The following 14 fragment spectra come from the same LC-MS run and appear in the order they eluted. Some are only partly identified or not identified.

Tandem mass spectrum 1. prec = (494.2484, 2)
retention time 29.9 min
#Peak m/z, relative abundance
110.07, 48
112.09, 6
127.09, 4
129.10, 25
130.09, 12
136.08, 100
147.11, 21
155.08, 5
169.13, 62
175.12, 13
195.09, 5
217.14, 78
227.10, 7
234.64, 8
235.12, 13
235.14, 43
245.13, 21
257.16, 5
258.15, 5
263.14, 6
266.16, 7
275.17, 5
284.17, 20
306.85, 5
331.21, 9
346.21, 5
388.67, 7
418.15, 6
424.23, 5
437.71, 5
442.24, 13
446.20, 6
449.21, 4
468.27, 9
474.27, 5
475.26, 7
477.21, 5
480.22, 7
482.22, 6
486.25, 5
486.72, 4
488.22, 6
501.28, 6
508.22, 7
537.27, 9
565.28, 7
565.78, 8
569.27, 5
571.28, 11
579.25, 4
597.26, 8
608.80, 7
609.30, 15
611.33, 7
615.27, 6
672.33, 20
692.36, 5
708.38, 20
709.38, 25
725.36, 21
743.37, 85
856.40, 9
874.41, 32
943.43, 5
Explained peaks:
y7+ 743.37
a2+ 217.14
immonium H 110.07
y8+ 874.41
y1-H2O+ 129.10
y7-H2O+ 725.36
b2+ 245.13
y1+ 147.11
y2+ 284.17
y6+ 672.33
y4+ 442.24
y1-NH3+ 130.09
y5+ 571.28
y8-H2O+ 856.40
y2-H2O+ 266.16
y4-H2O+ 424.23
y8++ 437.71
Sequence: IMATEGTHK (very high)
Explained intensity: 45%
Backbone bonds with an ion: 7 of 8
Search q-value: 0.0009
Residues whose order the peaks leave open: G6-T7
Likely co-fragmented peptide: VYSGPEHPHQAQK/3 at m/z 493.24, with b2+ 263.14, y2+ 275.17, y3+ 346.21, y4+ 474.27, y5+ 611.33, y6+ 708.38

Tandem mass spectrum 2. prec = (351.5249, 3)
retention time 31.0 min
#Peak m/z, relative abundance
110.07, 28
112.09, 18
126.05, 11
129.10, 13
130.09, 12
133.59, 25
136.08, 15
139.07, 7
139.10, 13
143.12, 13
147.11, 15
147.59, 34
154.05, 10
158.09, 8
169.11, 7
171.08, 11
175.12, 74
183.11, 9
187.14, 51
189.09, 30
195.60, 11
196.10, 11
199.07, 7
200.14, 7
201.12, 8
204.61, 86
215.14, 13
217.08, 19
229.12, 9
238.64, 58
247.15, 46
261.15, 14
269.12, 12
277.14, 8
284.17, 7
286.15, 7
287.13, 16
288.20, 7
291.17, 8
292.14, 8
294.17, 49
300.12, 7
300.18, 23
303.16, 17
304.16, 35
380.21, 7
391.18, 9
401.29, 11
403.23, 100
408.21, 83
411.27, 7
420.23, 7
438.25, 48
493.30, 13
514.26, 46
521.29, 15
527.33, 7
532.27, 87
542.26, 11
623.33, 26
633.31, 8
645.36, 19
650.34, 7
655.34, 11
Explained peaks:
y3+ 403.23
y4+ 532.27
b3++ 204.61
b3+ 408.21
y1+ 175.12
b2+ 294.17
y4-H2O+ 514.26
y2+ 304.16
b2++ 147.59
immonium H 110.07
y5+ 645.36
immonium R-NH3 112.09
y2-NH3+ 287.13
b4+ 521.29
b4++ 261.15
a4+ 493.30
b3-NH3++ 196.10
b3-H2O++ 195.60
b3-NH3+ 391.18
internal-EV 229.12
y1-NH3+ 158.09
b5-NH3+ 633.31
internal-EV-CO 201.12
b2-NH3+ 277.14
y2-H2O+ 286.15
a3+ 380.21
b5+ 650.34
b2-NH3++ 139.07
Sequence: RHNLEVER (very high)
Explained intensity: 58%
Backbone bonds with an ion: 6 of 7
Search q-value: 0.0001
Residues whose order the peaks leave open: R1-H2

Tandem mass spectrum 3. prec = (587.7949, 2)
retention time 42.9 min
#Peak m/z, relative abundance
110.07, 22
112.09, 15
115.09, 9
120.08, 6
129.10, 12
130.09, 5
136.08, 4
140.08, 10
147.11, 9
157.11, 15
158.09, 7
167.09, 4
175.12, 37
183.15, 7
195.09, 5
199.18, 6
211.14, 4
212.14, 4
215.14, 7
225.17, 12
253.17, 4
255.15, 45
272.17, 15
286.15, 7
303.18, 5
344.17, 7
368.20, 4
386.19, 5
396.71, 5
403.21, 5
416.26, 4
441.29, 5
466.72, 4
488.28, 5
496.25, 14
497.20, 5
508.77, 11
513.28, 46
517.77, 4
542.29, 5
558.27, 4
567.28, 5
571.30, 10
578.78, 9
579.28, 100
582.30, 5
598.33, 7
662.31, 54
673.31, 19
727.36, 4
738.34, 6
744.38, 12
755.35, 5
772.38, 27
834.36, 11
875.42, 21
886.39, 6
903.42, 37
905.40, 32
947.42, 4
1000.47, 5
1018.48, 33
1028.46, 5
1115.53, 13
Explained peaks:
parent-NH3++ 579.28
y5+ 662.31
b5+ 513.28
y2-NH3+ 255.15
y1+ 175.12
b8+ 903.42
y9+ 1018.48
y8+ 905.40
b7+ 772.38
a8+ 875.42
b6+ 673.31
y1-H2O+ 157.11
y2+ 272.17
immonium R-NH3 112.09
b5-NH3+ 496.25
a7+ 744.38
y7+ 834.36
parent-H2O++ 578.78
y1-NH3+ 158.09
b8-NH3+ 886.39
b7-NH3+ 755.35
y3-NH3+ 386.19
b9+ 1000.47
y3+ 403.21
b2-NH3+ 253.17
Sequence: RLAGDC(+57.02)VMPR (very high)
Explained intensity: 69%
Backbone bonds with an ion: 8 of 9
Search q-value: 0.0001
Residues whose order the peaks leave open: G4-D5

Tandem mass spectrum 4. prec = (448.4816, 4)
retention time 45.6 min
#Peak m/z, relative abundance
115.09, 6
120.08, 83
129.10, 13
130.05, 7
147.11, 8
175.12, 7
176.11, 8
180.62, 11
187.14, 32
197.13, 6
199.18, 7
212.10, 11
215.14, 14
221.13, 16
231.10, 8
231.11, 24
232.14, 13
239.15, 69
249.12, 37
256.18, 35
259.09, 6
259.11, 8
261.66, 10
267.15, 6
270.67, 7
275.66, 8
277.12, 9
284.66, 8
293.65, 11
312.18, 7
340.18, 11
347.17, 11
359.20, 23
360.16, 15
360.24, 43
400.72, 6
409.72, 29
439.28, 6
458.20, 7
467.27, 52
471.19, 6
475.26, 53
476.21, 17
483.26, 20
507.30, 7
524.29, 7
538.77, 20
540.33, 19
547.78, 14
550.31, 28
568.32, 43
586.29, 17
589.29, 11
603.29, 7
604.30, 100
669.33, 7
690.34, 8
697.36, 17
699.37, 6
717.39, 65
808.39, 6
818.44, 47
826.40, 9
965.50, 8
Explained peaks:
y5+ 604.30
b2-NH3++ 120.08
b2-NH3+ 239.15
y6+ 717.39
y4+ 475.26
b4+ 467.27
y7+ 818.44
y3+ 360.24
b5+ 568.32
internal-FT 249.12
b2+ 256.18
internal-TL-CO 187.14
y7++ 409.72
b5-H2O+ 550.31
internal-FT-H2O 231.11
y6++ 359.20
y8++ 483.26
y9-H2O++ 538.77
a5+ 540.33
y5-H2O+ 586.29
b6+ 697.36
internal-FT-CO 221.13
internal-TL 215.14
y9++ 547.78
y1-H2O+ 129.10
y5-H2O++ 293.65
b6-H2O++ 340.18
y3++ 180.62
internal-PN 212.10
b7+ 826.40
internal-EF 277.12
b5-H2O++ 275.66
y1+ 147.11
internal-TE 231.10
b5++ 284.66
y8+ 965.50
internal-EF-H2O 259.11
y10-H2O++ 603.29
internal-EDGR 458.20
y6-H2O+ 699.37
b7-H2O+ 808.39
internal-EE 259.09
internal-TL-H2O 197.13
a4+ 439.28
y7-H2O++ 400.72
Sequence: VRPNTEEFTLEDGRK (very high)
Explained intensity: 87%
Backbone bonds with an ion: 11 of 14
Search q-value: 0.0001
Residues whose order the peaks leave open: V1-R2, P3-N4, G13-R14

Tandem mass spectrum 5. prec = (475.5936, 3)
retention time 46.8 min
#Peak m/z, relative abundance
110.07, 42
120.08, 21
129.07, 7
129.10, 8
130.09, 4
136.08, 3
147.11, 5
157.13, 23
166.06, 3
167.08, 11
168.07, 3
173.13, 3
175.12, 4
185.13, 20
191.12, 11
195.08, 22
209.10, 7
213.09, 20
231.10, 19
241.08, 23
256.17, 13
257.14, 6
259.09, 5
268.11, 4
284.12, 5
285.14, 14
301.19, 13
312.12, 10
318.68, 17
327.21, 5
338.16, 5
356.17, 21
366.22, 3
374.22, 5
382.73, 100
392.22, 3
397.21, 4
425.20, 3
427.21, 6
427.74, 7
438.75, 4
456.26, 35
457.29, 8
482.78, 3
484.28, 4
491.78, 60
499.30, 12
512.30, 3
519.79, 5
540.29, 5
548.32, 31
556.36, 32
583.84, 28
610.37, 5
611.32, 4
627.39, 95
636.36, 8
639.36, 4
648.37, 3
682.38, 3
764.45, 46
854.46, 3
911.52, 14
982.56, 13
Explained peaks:
y7++ 382.73
y6+ 627.39
y9++ 491.78
y7+ 764.45
immonium H 110.07
y8++ 456.26
y5+ 556.36
y10++ 548.32
y11++ 583.84
internal-AL-CO 157.13
b2-H2O+ 241.08
immonium F 120.08
internal-AFH 356.17
internal-AL 185.13
a2+ 231.10
y8+ 911.52
internal-FH 285.14
internal-ALA 256.17
y9+ 982.56
y3+ 301.19
b3-H2O+ 312.12
y1-H2O+ 129.10
y4+ 457.29
internal-HA 209.10
internal-FH-CO 257.14
internal-AFHA 427.21
b2+ 259.09
y7-NH3++ 374.22
y1+ 147.11
internal-AVR 327.21
y6-NH3+ 610.37
y1-NH3+ 130.09
y12-H2O++ 639.36
b11++ 611.32
y12++ 648.37
b4-H2O+ 425.20
Sequence: EEALAFHAVRPGK (very high)
Explained intensity: 80%
Backbone bonds with an ion: 12 of 12
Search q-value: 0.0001
Residues whose order the peaks leave open: none

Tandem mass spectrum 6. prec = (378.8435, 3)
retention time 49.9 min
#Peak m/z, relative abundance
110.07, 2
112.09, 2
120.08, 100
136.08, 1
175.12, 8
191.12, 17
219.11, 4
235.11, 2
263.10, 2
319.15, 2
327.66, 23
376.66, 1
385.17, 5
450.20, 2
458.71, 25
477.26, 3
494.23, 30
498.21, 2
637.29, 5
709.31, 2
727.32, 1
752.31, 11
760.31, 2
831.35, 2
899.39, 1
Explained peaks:
immonium F 120.08
y7++ 494.23
y6++ 458.71
y4++ 327.66
a2+ 191.12
y5-NH3+ 752.31
y1+ 175.12
y4-NH3+ 637.29
y5++ 385.17
b2+ 219.11
y3-NH3+ 477.26
immonium R-NH3 112.09
y6-NH3++ 450.20
y4-NH3++ 319.15
internal-FD 263.10
internal-FD-CO 235.11
immonium Y 136.08
y6-NH3+ 899.39
y5-NH3++ 376.66
Sequence: FAFDC(+57.02)YRR (very high)
Explained intensity: 96%
Backbone bonds with an ion: 5 of 7
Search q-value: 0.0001
Residues whose order the peaks leave open: C5-R7

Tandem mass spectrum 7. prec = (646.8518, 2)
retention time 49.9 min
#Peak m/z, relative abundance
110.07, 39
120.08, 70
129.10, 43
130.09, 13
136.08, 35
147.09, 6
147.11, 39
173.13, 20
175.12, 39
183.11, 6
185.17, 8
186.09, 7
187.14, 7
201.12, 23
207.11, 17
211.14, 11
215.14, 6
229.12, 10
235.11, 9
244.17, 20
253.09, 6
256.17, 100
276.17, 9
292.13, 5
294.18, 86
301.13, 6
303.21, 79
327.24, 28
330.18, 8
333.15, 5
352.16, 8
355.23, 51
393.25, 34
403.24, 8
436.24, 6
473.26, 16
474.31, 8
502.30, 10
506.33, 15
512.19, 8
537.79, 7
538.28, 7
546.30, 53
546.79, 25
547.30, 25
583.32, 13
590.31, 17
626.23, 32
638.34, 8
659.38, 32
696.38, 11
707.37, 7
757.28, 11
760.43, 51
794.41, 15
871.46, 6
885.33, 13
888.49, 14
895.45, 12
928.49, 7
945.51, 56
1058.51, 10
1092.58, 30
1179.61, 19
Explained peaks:
y2+ 303.21
immonium F 120.08
y9+ 945.51
y5+ 546.30
y7+ 760.43
y1+ 175.12
y6+ 659.38
y10+ 1092.58
y10++ 13C 547.30
y10++ 546.79
b2+ 201.12
a2+ 173.13
y11+ 1179.61
internal-SF-CO 207.11
y11++ 590.31
y9++ 473.26
y8+ 888.49
internal-SF 235.11
parent-NH3++ 638.34
b3-H2O+ 330.18
y10-NH3++ 538.28
internal-GQ 186.09
y9-NH3+ 928.49
internal-TL-CO 187.14
y10-H2O++ 537.79
internal-TL 215.14
y8-NH3+ 871.46
b2-H2O+ 183.11
y8-NH3++ 436.24
internal-FGQ 333.15
internal-SFG 292.13
Sequence: ISFGQTLGADKR (very high)
Explained intensity: 48%
Backbone bonds with an ion: 9 of 11
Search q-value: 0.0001
Residues whose order the peaks leave open: G8-D10

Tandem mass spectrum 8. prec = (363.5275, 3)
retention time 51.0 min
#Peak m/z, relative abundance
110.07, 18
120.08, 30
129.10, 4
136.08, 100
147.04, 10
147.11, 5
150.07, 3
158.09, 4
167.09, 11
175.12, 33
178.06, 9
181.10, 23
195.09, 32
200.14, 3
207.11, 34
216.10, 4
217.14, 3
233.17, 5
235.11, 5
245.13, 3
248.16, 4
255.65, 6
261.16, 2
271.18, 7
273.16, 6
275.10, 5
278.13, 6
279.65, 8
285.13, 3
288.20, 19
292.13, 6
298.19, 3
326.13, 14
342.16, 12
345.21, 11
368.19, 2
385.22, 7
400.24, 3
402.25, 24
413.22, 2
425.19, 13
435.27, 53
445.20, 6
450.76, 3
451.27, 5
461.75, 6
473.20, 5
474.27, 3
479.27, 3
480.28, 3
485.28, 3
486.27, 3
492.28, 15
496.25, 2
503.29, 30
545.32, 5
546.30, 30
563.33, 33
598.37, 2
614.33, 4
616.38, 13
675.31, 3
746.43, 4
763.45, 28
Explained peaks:
y1+ 175.12
y4+ 503.29
immonium F 120.08
y6+ 763.45
y3+ 402.25
y2+ 288.20
immonium H 110.07
b3+ 326.13
y5+ 616.38
internal-GHF 342.16
y2-NH3+ 271.18
y3-NH3+ 385.22
a4+ 445.20
b4+ 473.20
y1-NH3+ 158.09
y8++ 479.27
y4-NH3+ 486.27
y4-H2O+ 485.28
y7++ 450.76
y5-H2O+ 598.37
Sequence: MGHFLTNIR (very high)
Explained intensity: 35%
Backbone bonds with an ion: 8 of 8
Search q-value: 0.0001
Residues whose order the peaks leave open: none

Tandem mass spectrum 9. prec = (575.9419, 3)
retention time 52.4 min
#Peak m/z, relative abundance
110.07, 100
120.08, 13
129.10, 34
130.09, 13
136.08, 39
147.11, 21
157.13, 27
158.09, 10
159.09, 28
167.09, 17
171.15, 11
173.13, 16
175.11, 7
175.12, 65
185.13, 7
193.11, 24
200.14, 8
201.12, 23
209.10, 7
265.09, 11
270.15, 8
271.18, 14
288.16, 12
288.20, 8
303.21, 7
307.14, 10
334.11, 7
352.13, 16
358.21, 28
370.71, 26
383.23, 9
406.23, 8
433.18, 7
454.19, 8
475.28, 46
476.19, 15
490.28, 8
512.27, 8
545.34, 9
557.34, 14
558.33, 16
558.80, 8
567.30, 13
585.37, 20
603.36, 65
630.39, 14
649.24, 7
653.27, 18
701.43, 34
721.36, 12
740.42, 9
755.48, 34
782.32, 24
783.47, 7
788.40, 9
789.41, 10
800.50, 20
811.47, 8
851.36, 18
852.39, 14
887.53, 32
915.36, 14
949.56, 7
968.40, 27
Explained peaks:
immonium H 110.07
b5+ 603.36
immonium Y 136.08
y1-H2O+ 129.10
b6++ 370.71
y1+ 147.11
y7-CH4SO+ 851.36
y7+ 915.36
y1-NH3+ 130.09
b6+ 740.42
b7++ 406.23
b4+ 490.28
b9++ 512.27
Sequence: RYGLLHAPDM(+15.99)YMDK (low); alternatively RYGLLHAPDMYM(+15.99)DK (low)
The site of the modification is ambiguous.

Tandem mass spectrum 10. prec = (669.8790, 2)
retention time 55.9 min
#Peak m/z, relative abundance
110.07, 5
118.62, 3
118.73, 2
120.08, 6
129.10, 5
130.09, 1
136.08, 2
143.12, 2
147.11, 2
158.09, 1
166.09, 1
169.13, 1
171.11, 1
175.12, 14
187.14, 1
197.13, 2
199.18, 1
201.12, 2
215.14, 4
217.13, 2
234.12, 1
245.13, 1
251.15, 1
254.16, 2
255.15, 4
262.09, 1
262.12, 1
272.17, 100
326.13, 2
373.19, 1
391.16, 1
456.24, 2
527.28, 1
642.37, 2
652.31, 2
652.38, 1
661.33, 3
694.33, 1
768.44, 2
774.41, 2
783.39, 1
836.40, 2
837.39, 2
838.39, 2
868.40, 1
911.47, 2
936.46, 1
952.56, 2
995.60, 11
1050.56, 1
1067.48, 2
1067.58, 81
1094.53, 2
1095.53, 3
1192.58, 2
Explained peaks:
y2+ 272.17
b10+ 1067.58
y1+ 175.12
y2-NH3+ 255.15
y2-H2O+ 254.16
a2+ 143.12
b9+ 952.56
b2+ 171.11
b5+ 527.28
y1-NH3+ 158.09
b10-NH3+ 1050.56
Sequence: GLENLVIGRDPR (high)
Explained intensity: 69%
Backbone bonds with an ion: 5 of 11
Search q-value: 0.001
Residues whose order the peaks leave open: G1-L2, E3-L5, V6-R9

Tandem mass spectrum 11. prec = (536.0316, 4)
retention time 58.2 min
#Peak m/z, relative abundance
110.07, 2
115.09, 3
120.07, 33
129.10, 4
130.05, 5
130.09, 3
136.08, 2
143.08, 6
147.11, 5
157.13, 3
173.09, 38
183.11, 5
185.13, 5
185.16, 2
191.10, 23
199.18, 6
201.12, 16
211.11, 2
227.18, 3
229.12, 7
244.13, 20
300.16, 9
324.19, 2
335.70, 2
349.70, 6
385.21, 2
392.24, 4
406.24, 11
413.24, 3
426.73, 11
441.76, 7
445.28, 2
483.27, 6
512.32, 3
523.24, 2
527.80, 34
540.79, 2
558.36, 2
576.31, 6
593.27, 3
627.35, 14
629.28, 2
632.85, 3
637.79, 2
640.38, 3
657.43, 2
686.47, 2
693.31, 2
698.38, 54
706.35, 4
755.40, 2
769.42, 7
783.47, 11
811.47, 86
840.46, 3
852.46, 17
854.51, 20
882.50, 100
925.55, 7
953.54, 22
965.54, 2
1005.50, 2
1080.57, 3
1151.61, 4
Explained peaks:
y1+ 147.11
y1-H2O+ 129.10
y1-NH3+ 130.09
immonium H 110.07
y6+ 558.36
b11++ 693.31
b10++ 629.28
y5+ 445.28
immonium Y 136.08
b8++ 523.24
y7+ 657.43
Sequence: HYLETHYTPDQVVIAVAGK (high)
Explained intensity: 4%
Backbone bonds with an ion: 7 of 18
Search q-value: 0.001
Residues whose order the peaks leave open: H1-T8, P9-D10, A15-G18

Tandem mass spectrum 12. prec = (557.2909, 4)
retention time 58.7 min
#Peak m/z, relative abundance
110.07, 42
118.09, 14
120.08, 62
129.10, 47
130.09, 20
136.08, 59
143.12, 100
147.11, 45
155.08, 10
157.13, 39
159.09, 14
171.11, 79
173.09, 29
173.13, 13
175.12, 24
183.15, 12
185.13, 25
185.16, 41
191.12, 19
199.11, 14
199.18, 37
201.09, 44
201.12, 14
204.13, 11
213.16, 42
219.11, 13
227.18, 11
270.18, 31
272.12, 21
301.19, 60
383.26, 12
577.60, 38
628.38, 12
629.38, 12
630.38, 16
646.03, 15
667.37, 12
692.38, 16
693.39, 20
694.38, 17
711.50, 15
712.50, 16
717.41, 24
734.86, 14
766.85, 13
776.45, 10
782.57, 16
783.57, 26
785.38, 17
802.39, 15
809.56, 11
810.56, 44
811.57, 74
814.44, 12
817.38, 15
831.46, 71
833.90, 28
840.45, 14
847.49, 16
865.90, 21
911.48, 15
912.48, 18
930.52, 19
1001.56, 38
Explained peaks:
a2+ 143.12
b2+ 171.11
immonium F 120.08
y1-H2O+ 129.10
y1+ 147.11
immonium H 110.07
y15+++ 577.60
b3+ 270.18
y15-CH4SO++ 833.90
y15++ 865.90
y1-NH3+ 130.09
y14-CH4SO++ 785.38
y14++ 817.38
y7+ 802.39
y13-CH4SO++ 734.86
y13++ 766.85
b4+ 383.26
Sequence: AVVLIPTM(+15.99)GFLHEGHQSM(+15.99)VK (high)
Explained intensity: 35%
Backbone bonds with an ion: 8 of 19
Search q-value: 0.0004
Residues whose order the peaks leave open: A1-V2, M8-E13, G14-V19

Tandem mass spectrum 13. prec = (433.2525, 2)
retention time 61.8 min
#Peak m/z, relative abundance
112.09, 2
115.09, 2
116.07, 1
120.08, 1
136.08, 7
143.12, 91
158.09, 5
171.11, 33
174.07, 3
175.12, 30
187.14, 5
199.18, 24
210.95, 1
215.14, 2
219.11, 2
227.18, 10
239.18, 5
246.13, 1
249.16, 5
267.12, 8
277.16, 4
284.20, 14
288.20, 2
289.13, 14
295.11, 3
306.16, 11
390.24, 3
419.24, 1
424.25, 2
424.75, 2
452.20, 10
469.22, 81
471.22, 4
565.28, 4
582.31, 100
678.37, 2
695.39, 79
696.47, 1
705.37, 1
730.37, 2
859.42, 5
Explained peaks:
y4+ 582.31
a2+ 143.12
y3+ 469.22
y5+ 695.39
b2+ 171.11
y1+ 175.12
internal-LL-CO 199.18
y2-NH3+ 289.13
b3+ 284.20
y2+ 306.16
internal-LL 227.18
y3-NH3+ 452.20
internal-YM-CO 267.12
immonium Y 136.08
internal-LY-CO 249.16
y1-NH3+ 158.09
internal-LY 277.16
y4-NH3+ 565.28
internal-LLY 390.24
internal-YM 295.11
parent-H2O++ 424.25
y5-NH3+ 678.37
immonium R-NH3 112.09
Sequence: GLLLYMR (very high)
Explained intensity: 93%
Backbone bonds with an ion: 5 of 6
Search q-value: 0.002
Residues whose order the peaks leave open: G1-L2

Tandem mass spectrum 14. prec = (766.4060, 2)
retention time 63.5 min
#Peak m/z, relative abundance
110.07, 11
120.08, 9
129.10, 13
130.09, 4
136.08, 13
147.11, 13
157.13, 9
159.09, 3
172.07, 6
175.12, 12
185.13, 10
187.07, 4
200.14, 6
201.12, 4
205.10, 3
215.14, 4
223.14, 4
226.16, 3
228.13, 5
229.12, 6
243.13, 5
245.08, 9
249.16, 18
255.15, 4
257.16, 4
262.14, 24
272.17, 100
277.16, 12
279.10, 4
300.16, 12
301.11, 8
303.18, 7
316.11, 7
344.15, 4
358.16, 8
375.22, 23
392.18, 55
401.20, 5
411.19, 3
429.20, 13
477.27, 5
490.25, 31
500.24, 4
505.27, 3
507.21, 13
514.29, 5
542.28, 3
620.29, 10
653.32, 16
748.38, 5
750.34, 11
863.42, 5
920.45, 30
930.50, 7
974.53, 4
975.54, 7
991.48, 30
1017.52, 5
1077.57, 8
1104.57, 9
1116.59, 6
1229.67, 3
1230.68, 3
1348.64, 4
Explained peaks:
y1+ 175.12
immonium H 110.07
immonium F 120.08
y10+ 1077.57
y2+ 303.18
y9+ 930.50
b2+ 205.10
Sequence: GFLHFATLGGIDQR (high)
Explained intensity: 8%
Backbone bonds with an ion: 5 of 13
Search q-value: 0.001
Residues whose order the peaks leave open: G1-F2, L3-H4, A6-D12
Likely co-fragmented peptide: LADELAGIEFSDPR/2 at m/z 766.88, with b2+ 185.13, y2+ 272.17, b3+ 300.16, b4+ 429.20, b5+ 542.28, y6+ 750.34, y7+ 863.42, y8+ 920.45, y9+ 991.48, y10+ 1104.57, y12+ 1348.64

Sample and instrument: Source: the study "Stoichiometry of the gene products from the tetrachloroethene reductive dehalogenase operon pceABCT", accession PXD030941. organism=Dehalobacter restrictus. Protease: trypsin. Spectra were acquired by HCD fragmentation; the instrument was Orbitrap Exploris 480.